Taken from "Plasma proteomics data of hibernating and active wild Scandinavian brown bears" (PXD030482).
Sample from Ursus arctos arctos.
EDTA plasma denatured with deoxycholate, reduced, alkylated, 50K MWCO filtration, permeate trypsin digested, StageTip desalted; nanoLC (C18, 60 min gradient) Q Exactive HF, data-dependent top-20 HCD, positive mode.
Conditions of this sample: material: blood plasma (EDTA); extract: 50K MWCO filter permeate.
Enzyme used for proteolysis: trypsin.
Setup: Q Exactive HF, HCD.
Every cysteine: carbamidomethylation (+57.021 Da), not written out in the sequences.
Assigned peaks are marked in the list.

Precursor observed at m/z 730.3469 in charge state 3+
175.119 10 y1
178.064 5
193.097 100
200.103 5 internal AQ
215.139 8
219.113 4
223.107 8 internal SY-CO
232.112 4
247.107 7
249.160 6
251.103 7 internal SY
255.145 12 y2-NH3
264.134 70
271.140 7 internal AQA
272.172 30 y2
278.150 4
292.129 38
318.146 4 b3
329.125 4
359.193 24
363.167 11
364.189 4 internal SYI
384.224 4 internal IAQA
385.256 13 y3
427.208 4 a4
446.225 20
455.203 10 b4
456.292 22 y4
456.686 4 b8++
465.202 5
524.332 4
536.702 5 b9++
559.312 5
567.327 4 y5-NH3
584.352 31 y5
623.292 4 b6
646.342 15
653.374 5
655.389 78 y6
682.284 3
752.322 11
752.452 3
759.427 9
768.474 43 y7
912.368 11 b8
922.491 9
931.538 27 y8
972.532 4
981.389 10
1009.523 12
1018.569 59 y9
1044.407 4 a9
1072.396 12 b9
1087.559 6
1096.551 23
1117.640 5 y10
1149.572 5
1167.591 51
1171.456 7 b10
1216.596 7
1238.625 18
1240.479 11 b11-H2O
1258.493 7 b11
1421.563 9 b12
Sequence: GPYHPAECCVSYIAQAIPR (prob. 0.99)
Modifications: only the fixed ones; Molecular formula: C96H145N27O28S2; Monoisotopic mass: 2188.0194 Da; Precursor mass error: -0.2 ppm; Backbone bonds with an ion: 14 of 18; Stretches of unproven order: G1-Y3, P5-A6, E7-C8